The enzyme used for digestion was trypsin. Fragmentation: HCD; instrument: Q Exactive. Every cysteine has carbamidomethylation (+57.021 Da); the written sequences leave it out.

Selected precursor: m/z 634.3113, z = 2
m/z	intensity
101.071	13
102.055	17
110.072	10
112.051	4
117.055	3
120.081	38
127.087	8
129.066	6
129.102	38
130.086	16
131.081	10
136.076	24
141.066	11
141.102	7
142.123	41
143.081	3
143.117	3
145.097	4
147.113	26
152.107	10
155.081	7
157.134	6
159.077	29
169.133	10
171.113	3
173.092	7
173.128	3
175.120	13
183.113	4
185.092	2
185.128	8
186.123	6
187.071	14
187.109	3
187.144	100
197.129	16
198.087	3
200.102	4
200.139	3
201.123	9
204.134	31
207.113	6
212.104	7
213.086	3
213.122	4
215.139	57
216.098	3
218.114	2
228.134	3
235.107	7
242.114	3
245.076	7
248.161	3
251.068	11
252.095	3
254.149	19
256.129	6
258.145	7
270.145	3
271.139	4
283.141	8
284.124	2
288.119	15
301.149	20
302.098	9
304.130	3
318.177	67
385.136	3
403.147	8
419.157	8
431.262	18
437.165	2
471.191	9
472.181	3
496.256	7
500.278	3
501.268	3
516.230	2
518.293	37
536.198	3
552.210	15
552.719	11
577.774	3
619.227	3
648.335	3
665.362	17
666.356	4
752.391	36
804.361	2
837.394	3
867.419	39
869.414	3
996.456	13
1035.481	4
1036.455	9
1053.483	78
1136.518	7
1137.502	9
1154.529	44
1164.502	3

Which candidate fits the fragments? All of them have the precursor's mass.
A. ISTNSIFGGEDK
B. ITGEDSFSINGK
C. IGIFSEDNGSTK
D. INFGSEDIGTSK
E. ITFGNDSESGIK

Option B, ITGEDSFSINGK. Matched b and y ion counts: 4 for A, 14 for B, 7 for C, 4 for D and 5 for E.

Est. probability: 99%
Identified fragments: E immonium at 102.055; F immonium at 120.081; y1-H2O at 129.102; y1-NH3 at 130.086; int. TG-CO at 131.081; int. TG-H2O at 141.066; y1 at 147.113; int. TG at 159.077; int. SI-CO at 173.128; int. SI-H2O at 183.113; y2-H2O at 186.123; int. GE at 187.071; y2-NH3 at 187.109; a2 at 187.144; b2-H2O at 197.129; int. IN-CO at 200.139; int. SI at 201.123; y2 at 204.134; int. SF-CO at 207.113; b2 at 215.139; int. IN at 228.134; int. SF at 235.107; int. ED at 245.076; b3-H2O at 254.149; int. TGE at 288.119; y3-NH3 at 301.149; int. GED at 302.098; y3 at 318.177; int. TGED at 403.147; y4 at 431.262; int. DSFS at 437.165; y5-H2O at 500.278; y5-NH3 at 501.268; b5 at 516.230; y5 at 518.293; y11 2+ at 577.774; y6-NH3 at 648.335; y6 at 665.362; y7 at 752.391; y8 at 867.419; y9 at 996.456; y10-H2O at 1035.481; y10-NH3 at 1036.455; y10 at 1053.483; y11-H2O at 1136.518; y11-NH3 at 1137.502; y11 at 1154.529